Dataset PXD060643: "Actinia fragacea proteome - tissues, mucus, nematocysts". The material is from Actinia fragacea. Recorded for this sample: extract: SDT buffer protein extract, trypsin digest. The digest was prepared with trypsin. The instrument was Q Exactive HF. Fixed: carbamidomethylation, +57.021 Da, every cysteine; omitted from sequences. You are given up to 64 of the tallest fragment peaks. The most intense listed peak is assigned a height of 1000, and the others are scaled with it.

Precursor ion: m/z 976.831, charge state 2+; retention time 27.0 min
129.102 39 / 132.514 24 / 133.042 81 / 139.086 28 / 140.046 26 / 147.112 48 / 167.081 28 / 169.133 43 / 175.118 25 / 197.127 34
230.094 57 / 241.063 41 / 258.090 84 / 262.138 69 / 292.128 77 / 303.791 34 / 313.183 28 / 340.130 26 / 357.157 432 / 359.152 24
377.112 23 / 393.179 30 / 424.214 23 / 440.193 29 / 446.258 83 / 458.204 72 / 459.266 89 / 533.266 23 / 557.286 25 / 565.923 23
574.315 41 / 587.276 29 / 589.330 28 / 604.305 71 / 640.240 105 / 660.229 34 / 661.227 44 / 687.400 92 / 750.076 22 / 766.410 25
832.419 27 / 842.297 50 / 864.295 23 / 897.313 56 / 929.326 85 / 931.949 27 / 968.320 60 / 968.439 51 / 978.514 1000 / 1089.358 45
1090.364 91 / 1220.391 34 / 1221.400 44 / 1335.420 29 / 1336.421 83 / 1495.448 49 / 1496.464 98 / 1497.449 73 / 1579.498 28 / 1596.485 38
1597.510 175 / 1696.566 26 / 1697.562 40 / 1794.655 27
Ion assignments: 147.11 = y1 +K, 262.14 = y2 +D, 393.18 = y3 +M, 640.24 = y5 +SC, 842.30 = y7 +SD, 929.33 = y8 +S, 1089.36 = y9 +C, 1220.39 = y10 +M, 1335.42 = y11 +D, 1495.45 = y12 +C, 1596.49 = y13 +T, 258.09 = b2 +CP, 357.16 = b3 +V, 458.20 = b4 +T, 864.30 = b7 +CDM, 129.10 = y1-H2O, 440.19 = b4-H2O, 133.04 = a1, 230.09 = a2, 968.32 = prec-NH3^2, 377.11 = int(TCD), 1221.40 = y10 iso1
Match: CPVTCDMCSSDSCMDK
Confidence in the match: near certain
Next best: none
Formula: C71H117N21O31S6
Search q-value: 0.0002
From protein: Metalloendopeptidase (LOC116301183, A0A6P8IH27)
Residues: 322-337
Cleavage: one end was not made by the enzyme